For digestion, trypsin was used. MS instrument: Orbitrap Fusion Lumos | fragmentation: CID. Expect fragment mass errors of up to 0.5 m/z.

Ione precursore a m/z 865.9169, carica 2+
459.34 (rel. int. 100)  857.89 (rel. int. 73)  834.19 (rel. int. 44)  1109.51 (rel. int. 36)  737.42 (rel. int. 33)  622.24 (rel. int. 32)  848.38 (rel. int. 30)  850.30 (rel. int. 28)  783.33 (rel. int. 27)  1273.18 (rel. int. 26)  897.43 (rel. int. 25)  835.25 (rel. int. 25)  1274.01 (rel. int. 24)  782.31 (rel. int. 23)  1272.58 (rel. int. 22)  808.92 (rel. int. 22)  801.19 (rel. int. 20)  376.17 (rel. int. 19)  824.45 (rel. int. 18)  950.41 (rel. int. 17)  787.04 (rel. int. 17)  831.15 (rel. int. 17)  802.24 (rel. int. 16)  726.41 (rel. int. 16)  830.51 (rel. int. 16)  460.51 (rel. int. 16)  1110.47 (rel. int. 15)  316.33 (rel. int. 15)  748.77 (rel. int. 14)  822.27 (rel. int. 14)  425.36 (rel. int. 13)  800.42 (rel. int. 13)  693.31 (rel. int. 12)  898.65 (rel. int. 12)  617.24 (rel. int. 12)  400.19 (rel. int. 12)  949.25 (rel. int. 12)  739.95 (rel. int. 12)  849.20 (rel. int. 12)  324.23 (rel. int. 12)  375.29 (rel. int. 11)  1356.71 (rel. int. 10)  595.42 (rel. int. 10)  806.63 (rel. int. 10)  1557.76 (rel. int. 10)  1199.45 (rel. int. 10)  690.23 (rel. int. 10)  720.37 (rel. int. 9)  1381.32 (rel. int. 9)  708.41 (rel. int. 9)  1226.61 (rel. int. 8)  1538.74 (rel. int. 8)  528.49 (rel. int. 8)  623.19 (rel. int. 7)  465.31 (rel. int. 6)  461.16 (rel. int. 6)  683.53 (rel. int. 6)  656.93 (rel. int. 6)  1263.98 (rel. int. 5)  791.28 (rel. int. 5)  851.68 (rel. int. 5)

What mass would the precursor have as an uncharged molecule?
1729.819 Da, found by subtracting 1.00728 from the m/z and multiplying the difference by 2.

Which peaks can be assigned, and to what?
- y1, 376.17
- b2, 459.34
- b2 M+1, 460.51
- b3, 622.24
- b3 M+1, 623.19
- y4, 782.31
- b5, 834.19
- b5 M+1, 835.25
- parent-NH3(2+), 857.89
- y5, 897.43
- b6, 949.25
- y7, 1109.51
- y7 M+1, 1110.47
- b8, 1226.61
- y8, 1272.58

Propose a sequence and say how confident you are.
1. [TMT6plex]-NDYPDDYNEK[TMT6plex] (confidence 98%)